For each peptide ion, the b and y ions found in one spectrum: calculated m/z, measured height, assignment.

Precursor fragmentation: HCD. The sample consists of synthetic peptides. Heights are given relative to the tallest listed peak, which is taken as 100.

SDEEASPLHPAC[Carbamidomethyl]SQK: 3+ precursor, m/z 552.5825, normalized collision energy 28
598.298 | 100 (y11++); 519.263 | 89 (y9++); 662.819 | 78 (y12++); 562.779 | 72 (y10++); 690.324 | 71 (y6); 727.341 | 64 (y13++); 203.066 | 63 (b2); 332.109 | 20 (b3); 414.195 | 17 (y7++); 827.383 | 16 (y7)
1037.520 | 12 (y9); 461.151 | 10 (b4); 147.113 | 10 (y1); 784.854 | 9 (y14++); 345.666 | 6 (y6++); 470.737 | 4 (y8++); 593.271 | 4 (y5); 532.189 | 2 (b5); 940.467 | 2 (y8); 362.203 | 2 (y3)
275.171 | 1 (y2)

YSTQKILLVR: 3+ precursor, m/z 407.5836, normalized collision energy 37
500.355 | 100 (y4); 613.440 | 86 (y5); 175.119 | 75 (y1); 387.271 | 57 (y3); 741.535 | 50 (y6); 529.340 | 25 (y9++); 274.187 | 24 (y2); 869.593 | 14 (y7); 251.103 | 7 (b2); 485.824 | 2 (y8++)
721.388 | 2 (b6); 371.271 | 2 (y6++); 480.209 | 1 (b4)

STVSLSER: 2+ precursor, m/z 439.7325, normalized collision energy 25
591.310 | 100 (y5); 690.378 | 68 (y6); 189.087 | 25 (b2); 504.278 | 24 (y4); 391.194 | 19 (y3); 345.693 | 10 (y6++); 175.119 | 4 (y1); 288.155 | 3 (b3); 375.187 | 2 (b4); 304.162 | 2 (y2)
396.217 | 1 (y7++); 296.158 | 1 (y5++)

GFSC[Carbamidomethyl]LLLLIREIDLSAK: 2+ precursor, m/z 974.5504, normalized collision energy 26
418.266 | 100 (y4); 1530.835 | 90 (b13); 305.182 | 38 (y3); 1157.689 | 28 (y10); 1801.988 | 27 (b16); 1643.919 | 26 (b14); 1730.951 | 26 (b15); 147.113 | 26 (y1); 872.505 | 25 (y15++); 931.521 | 23 (y8)
1044.605 | 20 (y9); 218.150 | 20 (y2); 865.979 | 17 (b15++); 1270.773 | 15 (y11); 1017.580 | 15 (b9); 765.921 | 14 (b13++); 533.293 | 14 (y5); 791.412 | 14 (b7); 828.990 | 13 (y14++); 904.496 | 13 (b8)
822.463 | 12 (b14++); 1173.681 | 11 (b10)

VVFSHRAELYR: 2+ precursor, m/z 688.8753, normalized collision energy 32
175.119 | 100 (y1); 451.266 | 53 (y3); 199.144 | 47 (b2); 926.484 | 42 (b8); 1202.632 | 40 (b10); 651.346 | 36 (y5); 472.757 | 22 (y7++); 589.807 | 19 (y9++); 520.288 | 15 (b9++); 1039.568 | 14 (b9)
726.405 | 12 (b6); 516.273 | 12 (y8++); 463.746 | 11 (b8++); 338.182 | 10 (y2); 580.309 | 10 (y4); 601.819 | 9 (b10++); 639.341 | 9 (y10++); 346.213 | 7 (b3); 570.303 | 5 (b5); 1178.607 | 5 (y9)
797.442 | 4 (b7); 404.227 | 4 (y6++); 807.447 | 3 (y6)

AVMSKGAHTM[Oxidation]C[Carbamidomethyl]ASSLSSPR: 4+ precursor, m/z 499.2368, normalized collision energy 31
446.236 | 100 (y4); 359.204 | 17 (y3); 272.172 | 14 (y2); 171.113 | 13 (b2); 559.320 | 13 (y5); 646.352 | 11 (y6); 595.759 | 11 (b11++); 175.119 | 11 (y1); 631.278 | 11 (b12++); 515.744 | 6 (b10++)
733.384 | 4 (y7); 718.310 | 2 (b14++); 675.300 | 2 (y12++); 674.794 | 2 (b13++); 782.398 | 2 (b8); 223.622 | 2 (y4++); 442.226 | 2 (b9++); 302.153 | 1 (b3)

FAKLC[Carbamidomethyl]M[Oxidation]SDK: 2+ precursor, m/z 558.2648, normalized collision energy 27
449.212 | 100 (y7++); 769.322 | 56 (y6); 484.731 | 43 (y8++); 897.417 | 38 (y7); 656.238 | 31 (y5); 147.113 | 28 (y1); 969.417 | 24 (b8); 219.113 | 17 (b2); 460.292 | 12 (b4); 968.454 | 12 (y8)
347.208 | 8 (b3); 620.323 | 7 (b5); 349.172 | 6 (y3); 496.207 | 6 (y4); 262.140 | 6 (y2); 854.390 | 5 (b7)

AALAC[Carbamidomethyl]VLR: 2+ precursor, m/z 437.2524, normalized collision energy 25
618.339 | 100 (y5); 547.302 | 65 (y4); 731.423 | 55 (y6); 366.215 | 35 (y6++); 256.166 | 23 (b3); 143.081 | 21 (b2); 387.271 | 9 (y3); 802.460 | 6 (y7); 288.203 | 6 (y2); 274.155 | 6 (y4++)
175.119 | 5 (y1); 327.203 | 5 (b4); 401.734 | 4 (y7++); 309.673 | 4 (y5++); 586.302 | 1 (b6); 487.233 | 1 (b5)

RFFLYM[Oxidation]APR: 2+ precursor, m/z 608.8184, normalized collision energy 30
1060.528 | 100 (y8); 945.465 | 96 (b7); 175.119 | 85 (y1); 727.393 | 55 (b5); 564.329 | 48 (b4); 272.172 | 45 (y2); 874.428 | 40 (b6); 913.460 | 37 (y7); 343.209 | 28 (y3); 766.392 | 13 (y6)
304.177 | 11 (b2); 490.244 | 10 (y4); 437.718 | 10 (b6++)

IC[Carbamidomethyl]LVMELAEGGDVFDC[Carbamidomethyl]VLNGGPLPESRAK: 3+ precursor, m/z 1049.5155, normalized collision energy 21
1044.513 | 100 (y20++); 1144.552 | 84 (y22++); 1331.136 | 67 (y25++); 387.206 | 62 (b3); 1109.034 | 62 (y21++); 274.122 | 59 (b2); 1201.094 | 46 (y23++); 486.274 | 44 (b4); 1265.616 | 38 (y24++); 1380.670 | 33 (y26++)
1437.212 | 32 (y27++); 746.358 | 31 (b6); 930.479 | 25 (b8); 859.442 | 23 (b7); 1016.002 | 23 (y19++); 1059.521 | 21 (b9); 617.315 | 15 (b5); 687.378 | 8 (y6); 1116.543 | 8 (b10); 987.491 | 7 (y18++)
880.443 | 6 (y16++); 929.978 | 5 (y17++); 506.283 | 5 (y10++); 749.396 | 5 (y14++); 563.304 | 5 (y11++); 806.909 | 4 (y15++); 619.846 | 3 (y12++); 1011.558 | 3 (y10); 1173.564 | 3 (b11); 1497.784 | 2 (y14)
344.193 | 2 (y6++); 461.283 | 2 (y4); 147.113 | 2 (y1); 1517.228 | 1 (y28++); 590.326 | 1 (y5); 1387.660 | 1 (b13)

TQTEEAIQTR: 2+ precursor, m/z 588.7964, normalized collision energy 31
947.479 | 100 (y8); 230.114 | 65 (b2); 846.432 | 30 (y7); 717.389 | 29 (y6); 588.346 | 19 (y5); 517.309 | 17 (y4); 404.225 | 16 (y3); 331.161 | 10 (b3); 276.167 | 8 (y2); 175.119 | 8 (y1)
538.273 | 5 (y9++); 460.204 | 3 (b4); 474.243 | 1 (y8++)

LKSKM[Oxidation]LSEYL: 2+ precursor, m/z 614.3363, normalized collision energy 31
295.165 | 100 (y2); 933.507 | 65 (b8); 132.102 | 42 (y1); 986.486 | 35 (y8); 242.186 | 29 (b2); 548.789 | 27 (b9++); 557.794 | 23 (y9++); 467.257 | 21 (b8++); 717.433 | 21 (b6); 1096.571 | 21 (b9)
804.465 | 13 (b7); 604.349 | 11 (b5); 457.313 | 8 (b4); 1114.581 | 8 (y9); 329.218 | 6 (b3); 899.454 | 5 (y7); 402.736 | 5 (b7++); 359.220 | 3 (b6++); 511.240 | 3 (y4)